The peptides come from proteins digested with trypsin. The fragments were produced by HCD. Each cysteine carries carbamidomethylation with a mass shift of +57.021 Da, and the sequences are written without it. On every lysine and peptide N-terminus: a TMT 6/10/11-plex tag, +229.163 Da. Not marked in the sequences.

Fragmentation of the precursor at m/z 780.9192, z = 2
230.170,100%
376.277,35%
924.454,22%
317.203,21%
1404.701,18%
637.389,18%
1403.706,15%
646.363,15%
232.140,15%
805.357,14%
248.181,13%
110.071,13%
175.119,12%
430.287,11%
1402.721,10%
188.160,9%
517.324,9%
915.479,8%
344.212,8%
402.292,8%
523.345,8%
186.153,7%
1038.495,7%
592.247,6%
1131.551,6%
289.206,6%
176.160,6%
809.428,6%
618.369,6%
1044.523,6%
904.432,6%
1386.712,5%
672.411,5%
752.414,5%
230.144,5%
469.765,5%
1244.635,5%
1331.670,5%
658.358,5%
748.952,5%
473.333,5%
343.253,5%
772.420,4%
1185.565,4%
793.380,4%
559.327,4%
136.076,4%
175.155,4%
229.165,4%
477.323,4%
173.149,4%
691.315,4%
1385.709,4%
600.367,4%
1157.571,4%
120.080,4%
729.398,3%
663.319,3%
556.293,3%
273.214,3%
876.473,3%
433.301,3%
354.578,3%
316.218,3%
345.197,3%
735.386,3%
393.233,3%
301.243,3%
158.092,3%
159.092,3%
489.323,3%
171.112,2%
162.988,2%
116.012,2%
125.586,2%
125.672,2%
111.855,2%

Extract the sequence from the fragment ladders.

Charge 2+ and m/z 780.9192 put the neutral mass of the precursor at 1559.824 Da.

y ions in order from the C-terminus, measured from water plus a proton (19.018):
y1 376.277: +357.259 = K(+229.16)
y2 523.345: +147.068 = F
y3 637.389: +114.044 = N
y4 752.414: +115.025 = a gap consistent with D
y5 915.479: +163.065 = Y
y6 1044.523: +129.044 = E
y7 1131.551: +87.028 = S
y8 1244.635: +113.084 = L/I
The last y ion falls 316.20 short of MH+, which corresponds to S with the terminal +229.16

In the b series, reading runs from the N-terminus and begins at a proton (1.007):
b1 317.203: +316.196 = S with the terminal +229.16
b2 430.287: +113.084 = L/I
b3 517.324: +87.037 = S
b4 646.363: +129.039 = E
b5 809.428: +163.065 = Y
b6 924.454: +115.026 = a gap consistent with D
b7 1038.495: +114.041 = N
b8 1185.565: +147.070 = F
How far from the last b ion to MH+ minus water? 357.26 = K(+229.16)

That gives SLSEY(115.026 Da)NFK; these steps do not settle the rest. Read L as L or I.

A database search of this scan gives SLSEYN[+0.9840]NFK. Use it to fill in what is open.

Gap 115.026 -> N[+0.9840] (115.027)
Its calculated mass is 1559.824 Da, and the precursor gives 1559.824.

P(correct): 0.99
Fragment matches: F immonium at 120.080 | Y immonium at 136.076 | intact tag at 230.170 | a1 at 289.206 | b1 at 317.203 | y1 at 376.277 | a2 at 402.292 | b2 at 430.287 | a3 at 489.323 | b3 at 517.324 | y2 at 523.345 | a4 at 618.369 | y3 at 637.389 | b4 at 646.363 | y4-NH3 at 735.386 | y4 at 752.414 | b5 at 809.428 | y5 at 915.479 | b6 at 924.454 | b7 at 1038.495 | y6 at 1044.523 | y7 at 1131.551 | a8 at 1157.571 | b8 at 1185.565 | y8 at 1244.635